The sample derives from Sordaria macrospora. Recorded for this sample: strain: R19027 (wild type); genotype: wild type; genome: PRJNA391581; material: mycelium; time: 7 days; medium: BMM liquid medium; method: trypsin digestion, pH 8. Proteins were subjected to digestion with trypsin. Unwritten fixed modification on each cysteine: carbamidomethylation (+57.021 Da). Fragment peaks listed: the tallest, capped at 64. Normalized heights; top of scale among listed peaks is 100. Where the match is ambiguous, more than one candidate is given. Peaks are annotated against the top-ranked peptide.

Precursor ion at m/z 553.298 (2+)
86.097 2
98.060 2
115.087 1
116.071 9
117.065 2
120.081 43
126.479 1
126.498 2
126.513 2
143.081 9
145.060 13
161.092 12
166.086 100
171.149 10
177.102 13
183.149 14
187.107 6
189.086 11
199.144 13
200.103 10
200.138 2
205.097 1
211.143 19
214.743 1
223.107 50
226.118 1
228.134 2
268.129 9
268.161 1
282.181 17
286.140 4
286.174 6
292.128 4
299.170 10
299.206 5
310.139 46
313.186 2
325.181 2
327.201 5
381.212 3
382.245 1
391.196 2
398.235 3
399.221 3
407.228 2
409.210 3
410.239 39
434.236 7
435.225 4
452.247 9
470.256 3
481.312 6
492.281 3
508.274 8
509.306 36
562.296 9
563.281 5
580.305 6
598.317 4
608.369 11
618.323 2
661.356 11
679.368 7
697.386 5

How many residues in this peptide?
Residue count: 11.

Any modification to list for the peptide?
The answer is no.

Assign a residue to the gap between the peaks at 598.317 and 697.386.
Between the peaks lies a gap of 99.069, matching valine (V), for which the residue mass is 99.068.

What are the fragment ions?
m/z 166.086: y1
m/z 223.107: y2
m/z 310.139: y3
m/z 120.081: immonium F
m/z 410.239: int PLAQ
m/z 509.306: int PLAQV
m/z 211.143: int PL
m/z 282.181: int PLA
m/z 183.149: int PL-CO
m/z 199.144: int VV
m/z 145.060: int SG
m/z 161.092: a2
m/z 189.086: b2
m/z 200.103: int AQ
m/z 171.149: int VV-CO
m/z 299.170: int AQV
m/z 268.129: b3-H2O
m/z 452.247: b5-H2O
m/z 508.274: y5
m/z 679.368: b7-H2O
m/z 187.107: int VS
m/z 286.174: int VVS
m/z 580.305: b6-H2O
m/z 697.386: b7
m/z 327.201: int QVV
m/z 598.317: b6
m/z 286.140: b3
m/z 292.128: y3-H2O
m/z 409.210: y4
m/z 470.256: b5
m/z 399.221: b4
m/z 381.212: b4-H2O
m/z 398.235: int AQVV
m/z 618.323: y6-H2O
m/z 228.134: int QV
m/z 391.196: y4-H2O
m/z 86.097: immonium L/I
m/z 117.065: int SG-CO
m/z 200.138: int QV-CO
m/z 313.186: int LAQ
m/z 205.097: y2-H2O

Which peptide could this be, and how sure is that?
* STPLAQVVSGF [0.99]

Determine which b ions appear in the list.
b2, b3, b4, b5, b6 and b7.